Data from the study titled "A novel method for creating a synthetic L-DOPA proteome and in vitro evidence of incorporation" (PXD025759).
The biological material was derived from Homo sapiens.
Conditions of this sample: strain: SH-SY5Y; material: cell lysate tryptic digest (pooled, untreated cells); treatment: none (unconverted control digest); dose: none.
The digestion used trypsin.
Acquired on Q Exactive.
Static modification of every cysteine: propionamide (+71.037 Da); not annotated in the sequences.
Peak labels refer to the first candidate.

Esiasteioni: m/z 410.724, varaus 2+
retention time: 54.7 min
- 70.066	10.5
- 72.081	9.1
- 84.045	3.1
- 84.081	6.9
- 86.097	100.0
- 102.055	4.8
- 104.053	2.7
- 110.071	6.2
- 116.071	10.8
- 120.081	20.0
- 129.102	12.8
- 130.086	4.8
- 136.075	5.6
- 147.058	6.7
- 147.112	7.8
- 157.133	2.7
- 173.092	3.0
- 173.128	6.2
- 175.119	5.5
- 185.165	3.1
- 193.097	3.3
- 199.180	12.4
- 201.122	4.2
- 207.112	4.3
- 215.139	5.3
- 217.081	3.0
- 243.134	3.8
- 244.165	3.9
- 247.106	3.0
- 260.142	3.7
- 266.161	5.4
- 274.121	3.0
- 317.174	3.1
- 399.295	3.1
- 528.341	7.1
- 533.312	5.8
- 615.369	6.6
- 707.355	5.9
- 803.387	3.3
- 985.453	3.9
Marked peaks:
m/z 147.112: y1 +K
m/z 533.312: y5
m/z 707.355: y6 +C
m/z 129.102: y1-H2O
m/z 130.086: y1-NH3
m/z 260.142: a2
m/z 274.121: internal-MAA
m/z 84.081: K-NH3 immonium
m/z 86.097: L/I immonium
m/z 104.053: M immonium
Leading candidate: LCMAALK
P(correct): 0.95
Monoisotopic mass: 819.4347 Da
Explained intensity: 47%
Observed mass: 819.433 Da